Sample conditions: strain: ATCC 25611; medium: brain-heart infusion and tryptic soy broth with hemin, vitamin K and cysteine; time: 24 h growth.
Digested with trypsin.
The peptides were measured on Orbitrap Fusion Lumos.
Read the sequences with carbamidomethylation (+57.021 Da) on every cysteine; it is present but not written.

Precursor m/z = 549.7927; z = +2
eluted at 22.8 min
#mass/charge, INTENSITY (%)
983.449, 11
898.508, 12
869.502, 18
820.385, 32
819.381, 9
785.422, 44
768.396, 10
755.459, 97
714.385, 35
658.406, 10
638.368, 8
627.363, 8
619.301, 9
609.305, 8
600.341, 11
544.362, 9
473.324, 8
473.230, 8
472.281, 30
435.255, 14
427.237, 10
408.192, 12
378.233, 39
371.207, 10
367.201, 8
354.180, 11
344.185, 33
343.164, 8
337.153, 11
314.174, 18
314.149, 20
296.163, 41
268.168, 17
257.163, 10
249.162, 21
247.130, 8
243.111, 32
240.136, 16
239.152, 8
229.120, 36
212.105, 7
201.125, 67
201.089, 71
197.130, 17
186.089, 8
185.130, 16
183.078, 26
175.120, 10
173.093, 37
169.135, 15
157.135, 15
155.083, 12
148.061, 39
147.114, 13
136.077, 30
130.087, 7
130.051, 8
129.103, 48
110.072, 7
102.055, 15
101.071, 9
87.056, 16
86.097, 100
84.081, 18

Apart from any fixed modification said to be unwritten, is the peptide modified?
No reportable modification.

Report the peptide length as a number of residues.
Residue count: 10.

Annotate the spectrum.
{"y1": 148.061, "y2": 247.130, "y3": 344.185, "y4": 472.281, "y5": 600.341, "y6": 714.385, "y7": 785.422, "y8": 898.508, "b2": 201.089, "b3": 314.174, "y1-18": 130.051, "y2-18": 229.120, "y7-17": 768.396, "b2-18": 183.078, "b3-18": 296.163, "b4-18": 367.201, "b6-18": 609.305, "a1": 102.055, "a2": 173.093, "int AL-28": 157.135, "int PV-28": 169.135, "int AL": 185.130, "int AN": 186.089, "int PV": 197.130, "int NQ": 243.111, "int QK": 257.163, "int ANQ": 314.149, "int NQK": 371.207, "int LANQ": 427.237, "imm K-17": 84.081, "imm L/I": 86.097, "imm N": 87.056, "imm Q": 101.071}

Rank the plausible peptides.
#1 EALANQKPVE [99%]

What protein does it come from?
Major outer membrane protein OmpA (PI172_0587, A0AAD1F6L6), residues 269 to 278 (other genes whose proteins hold it: 12).

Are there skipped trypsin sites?
Missed cleavages: none.

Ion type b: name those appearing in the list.
b2 and b3.

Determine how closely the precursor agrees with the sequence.
Against the calculated m/z of 549.7931, the error is -0.8 ppm.